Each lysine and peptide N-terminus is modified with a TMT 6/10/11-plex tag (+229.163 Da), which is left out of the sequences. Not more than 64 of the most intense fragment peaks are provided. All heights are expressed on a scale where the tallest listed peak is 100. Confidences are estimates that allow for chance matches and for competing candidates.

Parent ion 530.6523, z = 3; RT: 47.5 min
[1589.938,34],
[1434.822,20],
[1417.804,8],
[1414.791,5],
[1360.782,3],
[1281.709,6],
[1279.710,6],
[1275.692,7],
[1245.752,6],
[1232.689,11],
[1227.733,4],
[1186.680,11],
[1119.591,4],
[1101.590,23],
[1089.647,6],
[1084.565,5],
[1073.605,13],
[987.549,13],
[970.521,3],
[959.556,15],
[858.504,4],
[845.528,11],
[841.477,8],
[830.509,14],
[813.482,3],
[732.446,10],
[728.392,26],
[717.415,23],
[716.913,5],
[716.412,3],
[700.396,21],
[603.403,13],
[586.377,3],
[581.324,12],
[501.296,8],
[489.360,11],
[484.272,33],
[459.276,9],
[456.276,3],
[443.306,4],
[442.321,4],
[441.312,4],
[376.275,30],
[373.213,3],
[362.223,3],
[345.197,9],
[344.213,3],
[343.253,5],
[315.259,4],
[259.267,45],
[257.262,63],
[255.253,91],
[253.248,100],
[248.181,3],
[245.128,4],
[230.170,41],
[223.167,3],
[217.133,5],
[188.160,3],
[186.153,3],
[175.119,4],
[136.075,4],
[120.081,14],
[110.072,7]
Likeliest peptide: DRPFLENLK (prob. 99%)
Elemental formula: C67[13C]8H122N16[15N]2O19
Monoisotopic mass: 1588.9343 Da
Precursor error: +0.5 ppm
Explained intensity: 41%
Bond coverage: 7 of 8
From protein: arginase (KIW84_076429, A0A9D4VY69)
Position in protein: 245-253
Neutral mass: 1588.935 Da
Order taken from the database: P3-F4
Annotated peaks: immonium F at 120.081, cleaved tag at 230.170, b1 at 345.197, b4++ at 373.213, y1 at 376.275, b2-NH3 at 484.272, y2 at 489.360, b2 at 501.296, b3-NH3 at 581.324, y3-NH3 at 586.377, y3 at 603.403, b4-NH3 at 728.392, y4 at 732.446, a5 at 830.509, b5-NH3 at 841.477, y5 at 845.528, b5 at 858.504, a6 at 959.556, b6-NH3 at 970.521, b6 at 987.549, b7-NH3 at 1084.565, y7 at 1089.647, b7 at 1101.590, y8-H2O at 1227.733, y8 at 1245.752, prec at 1589.938

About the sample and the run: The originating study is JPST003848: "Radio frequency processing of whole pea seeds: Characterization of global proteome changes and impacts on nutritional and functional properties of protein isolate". Sample from Lathyrus oleraceus subsp. oleraceus. Sample details: material: seed protein isolate. The sample was digested using trypsin. MS instrument: Q Exactive.